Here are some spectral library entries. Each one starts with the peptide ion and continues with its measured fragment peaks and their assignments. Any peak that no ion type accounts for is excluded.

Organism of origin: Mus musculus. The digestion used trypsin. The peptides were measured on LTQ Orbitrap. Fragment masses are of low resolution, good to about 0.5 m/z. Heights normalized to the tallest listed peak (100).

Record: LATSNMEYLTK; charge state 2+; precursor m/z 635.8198
(248.07 3) y2; (361.26 3) y3; (524.33 7) y4;
(534.95 14) y9-H2O²⁺; (543.91 23) y9²⁺; (579.28 2) y10²⁺;
(590.37 2) a6; (600.43 8) b6-H2O; (626.95 100) prec-H2O²⁺;
(653.41 7) y5; (654.55 2) y5 M+1; (784.41 7) y6;
(785.41 2) y6 M+1; (898.47 9) y7; (899.48 2) y7 M+1;
(910.42 2) b8; (985.52 8) y8; (986.54 3) y8 M+1;
(1086.55 19) y9; (1087.56 8) y9 M+1; (1124.57 2) b10
Match confidence: confident